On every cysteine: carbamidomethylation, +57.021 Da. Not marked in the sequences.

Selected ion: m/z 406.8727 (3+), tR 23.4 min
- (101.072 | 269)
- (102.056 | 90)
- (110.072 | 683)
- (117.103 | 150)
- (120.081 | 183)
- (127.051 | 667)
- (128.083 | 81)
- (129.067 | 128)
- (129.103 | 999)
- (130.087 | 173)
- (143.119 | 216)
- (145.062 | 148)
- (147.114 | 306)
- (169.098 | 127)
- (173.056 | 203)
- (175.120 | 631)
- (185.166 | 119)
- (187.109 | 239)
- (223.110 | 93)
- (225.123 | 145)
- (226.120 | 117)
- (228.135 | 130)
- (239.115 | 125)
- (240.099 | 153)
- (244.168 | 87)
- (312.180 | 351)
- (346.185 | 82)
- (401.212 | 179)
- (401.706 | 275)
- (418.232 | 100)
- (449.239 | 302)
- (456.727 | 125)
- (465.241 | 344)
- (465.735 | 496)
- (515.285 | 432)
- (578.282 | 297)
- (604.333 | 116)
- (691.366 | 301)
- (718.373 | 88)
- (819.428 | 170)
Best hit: GDVQQLEHHR
How sure: 99%
PTMs: none
Calculated monoisotopic mass: 1217.5901 Da
Precursor error: +5.0 ppm
Bonds covered: 7 of 9
From protein: 1-phosphatidylinositol 4-kinase (STT4, A0A1D8PTE0)
Observed mass: 1217.596 Da
Matched peaks: 101.072: imm. Q; 102.056: imm. E; 110.072: imm. H; 145.062: a2; 173.056: b2; 175.120: y1; 225.123: y3^2+; 228.135: int(VQ); 312.180: y2; 346.185: y5^2+; 401.212: y6-18^2+; 401.706: y6-17^2+; 449.239: y3; 465.241: y7-18^2+; 465.735: y7-17^2+; 578.282: y4; 691.366: y5; 819.428: y6

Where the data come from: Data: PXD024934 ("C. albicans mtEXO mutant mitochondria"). The origin of the sample is Candida albicans. Enzymatic digestion was performed using trypsin. Instrument used: LTQ Orbitrap Elite. Fragmentation used: HCD.